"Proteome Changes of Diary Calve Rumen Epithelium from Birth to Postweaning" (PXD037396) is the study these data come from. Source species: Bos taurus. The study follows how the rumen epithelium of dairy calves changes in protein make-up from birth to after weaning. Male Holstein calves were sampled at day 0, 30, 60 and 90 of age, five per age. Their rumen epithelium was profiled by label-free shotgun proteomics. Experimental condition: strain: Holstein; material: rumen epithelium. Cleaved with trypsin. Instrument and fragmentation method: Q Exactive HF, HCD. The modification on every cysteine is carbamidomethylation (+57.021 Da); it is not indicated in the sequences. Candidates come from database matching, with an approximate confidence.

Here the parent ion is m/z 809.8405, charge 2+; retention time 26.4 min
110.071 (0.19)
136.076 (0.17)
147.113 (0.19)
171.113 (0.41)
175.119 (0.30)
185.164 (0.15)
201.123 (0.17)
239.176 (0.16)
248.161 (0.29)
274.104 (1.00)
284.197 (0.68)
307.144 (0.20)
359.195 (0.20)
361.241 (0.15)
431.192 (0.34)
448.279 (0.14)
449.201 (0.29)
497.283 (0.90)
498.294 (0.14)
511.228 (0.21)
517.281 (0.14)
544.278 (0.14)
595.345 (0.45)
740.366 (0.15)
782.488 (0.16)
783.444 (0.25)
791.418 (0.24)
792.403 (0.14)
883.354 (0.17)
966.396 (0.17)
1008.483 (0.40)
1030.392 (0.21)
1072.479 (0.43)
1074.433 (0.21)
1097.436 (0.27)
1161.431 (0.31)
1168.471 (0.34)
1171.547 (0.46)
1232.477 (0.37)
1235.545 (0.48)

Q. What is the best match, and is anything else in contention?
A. {"TGDIAMM[+15.9949]DEQGFCK": 0.90}

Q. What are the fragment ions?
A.
147.11: y1
274.10: b3
307.14: y2
431.19: internal DIAM
511.23: y4
883.35: y7
966.40: y8-CH4SO
1030.39: y8
1097.44: y9-CH4SO
1161.43: y9
1168.47: y10-CH4SO
1232.48: y10
Likely also present: VALVYGQM[+15.9949]NEPPGAR/2 at m/z 809.41, with b2 171.11, y1 175.12, b3 284.20, y5 497.28, y7 740.37, y10 1072.48, y11 1235.55